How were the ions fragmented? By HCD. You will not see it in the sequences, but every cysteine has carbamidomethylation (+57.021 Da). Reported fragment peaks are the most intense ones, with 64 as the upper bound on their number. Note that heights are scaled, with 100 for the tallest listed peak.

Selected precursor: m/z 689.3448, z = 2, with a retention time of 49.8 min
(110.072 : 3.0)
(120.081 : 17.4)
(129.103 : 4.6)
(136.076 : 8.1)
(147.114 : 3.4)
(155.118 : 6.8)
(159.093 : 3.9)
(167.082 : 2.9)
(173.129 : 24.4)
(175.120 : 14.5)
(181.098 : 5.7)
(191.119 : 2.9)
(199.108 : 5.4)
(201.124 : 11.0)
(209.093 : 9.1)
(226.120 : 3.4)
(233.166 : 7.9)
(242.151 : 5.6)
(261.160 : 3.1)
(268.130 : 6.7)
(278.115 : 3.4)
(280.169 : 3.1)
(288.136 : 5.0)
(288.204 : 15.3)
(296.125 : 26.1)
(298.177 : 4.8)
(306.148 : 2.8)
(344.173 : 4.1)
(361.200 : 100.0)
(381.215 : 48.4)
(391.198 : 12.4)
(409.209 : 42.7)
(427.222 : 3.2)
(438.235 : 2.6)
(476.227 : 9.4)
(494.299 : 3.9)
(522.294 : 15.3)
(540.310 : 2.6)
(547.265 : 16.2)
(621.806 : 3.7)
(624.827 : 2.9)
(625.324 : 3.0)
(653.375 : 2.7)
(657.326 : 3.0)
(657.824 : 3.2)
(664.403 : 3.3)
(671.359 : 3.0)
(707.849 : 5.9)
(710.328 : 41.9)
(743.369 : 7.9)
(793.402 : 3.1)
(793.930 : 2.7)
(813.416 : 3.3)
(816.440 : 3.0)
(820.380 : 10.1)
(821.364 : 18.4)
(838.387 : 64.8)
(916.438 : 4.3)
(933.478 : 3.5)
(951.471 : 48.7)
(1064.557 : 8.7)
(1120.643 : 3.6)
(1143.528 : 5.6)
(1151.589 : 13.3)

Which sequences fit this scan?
{"EPSLLQYADWR": "99%"}

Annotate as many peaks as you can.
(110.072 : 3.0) [unassigned]
(120.081 : 17.4) [unassigned]
(129.103 : 4.6) [unassigned]
(136.076 : 8.1) [Imm-Y]
(147.114 : 3.4) [unassigned]
(155.118 : 6.8) [unassigned]
(159.093 : 3.9) [Imm-W]
(167.082 : 2.9) [unassigned]
(173.129 : 24.4) [internal SL-CO]
(175.120 : 14.5) [y1]
(181.098 : 5.7) [unassigned]
(191.119 : 2.9) [unassigned]
(199.108 : 5.4) [a2]
(201.124 : 11.0) [internal SL]
(209.093 : 9.1) [b2-H2O]
(226.120 : 3.4) [unassigned]
(233.166 : 7.9) [unassigned]
(242.151 : 5.6) [internal LQ]
(261.160 : 3.1) [unassigned]
(268.130 : 6.7) [unassigned]
(278.115 : 3.4) [unassigned]
(280.169 : 3.1) [internal PSL-H2O]
(288.136 : 5.0) [unassigned]
(288.204 : 15.3) [unassigned]
(296.125 : 26.1) [b3-H2O]
(298.177 : 4.8) [internal PSL]
(306.148 : 2.8) [unassigned]
(344.173 : 4.1) [y2-NH3]
(361.200 : 100.0) [y2]
(381.215 : 48.4) [unassigned]
(391.198 : 12.4) [unassigned]
(409.209 : 42.7) [b4-H2O]
(427.222 : 3.2) [b4]
(438.235 : 2.6) [unassigned]
(476.227 : 9.4) [y3]
(494.299 : 3.9) [unassigned]
(522.294 : 15.3) [b5-H2O]
(540.310 : 2.6) [b5]
(547.265 : 16.2) [y4]
(621.806 : 3.7) [unassigned]
(624.827 : 2.9) [y10++]
(625.324 : 3.0) [y10++ 13C]
(653.375 : 2.7) [unassigned]
(657.326 : 3.0) [unassigned]
(657.824 : 3.2) [unassigned]
(664.403 : 3.3) [unassigned]
(671.359 : 3.0) [unassigned]
(707.849 : 5.9) [unassigned]
(710.328 : 41.9) [y5]
(743.369 : 7.9) [unassigned]
(793.402 : 3.1) [unassigned]
(793.930 : 2.7) [unassigned]
(813.416 : 3.3) [b7-H2O]
(816.440 : 3.0) [unassigned]
(820.380 : 10.1) [y6-H2O]
(821.364 : 18.4) [y6-NH3]
(838.387 : 64.8) [y6]
(916.438 : 4.3) [unassigned]
(933.478 : 3.5) [unassigned]
(951.471 : 48.7) [y7]
(1064.557 : 8.7) [y8]
(1120.643 : 3.6) [unassigned]
(1143.528 : 5.6) [unassigned]
(1151.589 : 13.3) [y9]